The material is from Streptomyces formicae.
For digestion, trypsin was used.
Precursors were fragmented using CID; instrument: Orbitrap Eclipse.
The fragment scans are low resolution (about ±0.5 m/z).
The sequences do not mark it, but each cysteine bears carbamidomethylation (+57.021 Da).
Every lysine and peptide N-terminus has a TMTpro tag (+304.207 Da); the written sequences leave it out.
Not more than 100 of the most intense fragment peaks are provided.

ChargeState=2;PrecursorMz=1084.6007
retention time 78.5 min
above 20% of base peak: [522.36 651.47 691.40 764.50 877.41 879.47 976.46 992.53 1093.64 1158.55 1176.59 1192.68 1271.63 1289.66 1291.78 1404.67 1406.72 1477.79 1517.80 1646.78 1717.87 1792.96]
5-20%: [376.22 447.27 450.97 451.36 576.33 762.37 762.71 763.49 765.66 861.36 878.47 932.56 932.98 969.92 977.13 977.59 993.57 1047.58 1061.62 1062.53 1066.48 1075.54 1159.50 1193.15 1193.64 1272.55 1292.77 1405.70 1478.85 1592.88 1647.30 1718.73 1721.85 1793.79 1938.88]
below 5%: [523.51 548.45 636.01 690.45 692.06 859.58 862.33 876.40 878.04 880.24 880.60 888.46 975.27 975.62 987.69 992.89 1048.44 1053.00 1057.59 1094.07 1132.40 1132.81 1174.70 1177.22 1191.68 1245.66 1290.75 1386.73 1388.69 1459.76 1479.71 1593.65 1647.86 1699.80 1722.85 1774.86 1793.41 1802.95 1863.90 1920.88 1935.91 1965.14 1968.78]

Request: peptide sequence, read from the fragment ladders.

The precursor has m/z 1084.6007 and charge 2+, which gives a neutral mass of 2167.187 Da.

y ions, from the C-terminus, starting at water plus a proton (19.018):
y1 451.36: +432.34 = K(+304.21)
y2 522.36: +71.00 = A
y3 651.47: +129.11 = E
y4 764.50: +113.03 = L/I
y5 879.47: +114.97 = D
y6 992.53: +113.06 = L/I
y7 1093.64: +101.11 = T
y8 1192.68: +99.04 = V
y9 1291.78: +99.10 = V
y10 1406.72: +114.94 = D
y11 1477.79: +71.07 = A
y12 1592.88: +115.09 = D
y13 1721.85: +128.97 = E
y14 1792.96: +71.11 = A
Last y ion to MH+: 375.23 = A with the terminal +304.21

b ladder, starting at 1.007 for a proton, read from the N-terminus:
b1 376.22: +375.21 = A with the terminal +304.21
b2 447.27: +71.05 = A
b3 576.33: +129.06 = E
b4 691.40: +115.07 = D
b5 762.37: +70.97 = A
b6 877.41: +115.04 = D
b7 976.46: +99.05 = V
b9 1176.59: +200.13 = tentatively A + E, or L/I + S, or T + V, order unknown
b10 1289.66: +113.07 = L/I
b11 1404.67: +115.01 = D
b12 1517.80: +113.13 = L/I
b13 1646.78: +128.98 = E
b14 1717.87: +71.09 = A
Difference between MH+ less water and the last b ion: 432.31 = K(+304.21)

Peptide match AAEDADVVTIDLEAK; calc. mass 2167.187 Da. The ladders do not distinguish L from I.

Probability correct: 0.99
Annotated peaks: 376.22 is b1 | 447.27 is b2 | 451.36 is y1 | 522.36 is y2 | 523.51 is y2 iso1 | 548.45 is a3 | 576.33 is b3 | 651.47 is y3 | 691.40 is b4 | 762.37 is b5 | 764.50 is y4 | 765.66 is y4 iso1 | 877.41 is b6 | 879.47 is y5 | 975.62 is y6-17 | 976.46 is b7 | 992.53 is y6 | 1047.58 is a8 | 1057.59 is b8-18 | 1093.64 is y7 | 1158.55 is b9-18 | 1159.50 is b9-18 iso1 | 1174.70 is y8-18 | 1176.59 is b9 | 1192.68 is y8 | 1271.63 is b10-18 | 1272.55 is b10-18 iso1 | 1289.66 is b10 | 1290.75 is b10 iso1 | 1291.78 is y9 | 1292.77 is y9 iso1 | 1386.73 is b11-18 | 1388.69 is y10-18 | 1404.67 is b11 | 1405.70 is b11 iso1 | 1406.72 is y10 | 1459.76 is y11-18 | 1477.79 is y11 | 1478.85 is y11 iso1 | 1517.80 is b12 | 1592.88 is y12 | 1646.78 is b13 | 1699.80 is b14-18 | 1717.87 is b14 | 1718.73 is b14 iso1 | 1721.85 is y13 | 1722.85 is y13 iso1 | 1774.86 is y14-18 | 1792.96 is y14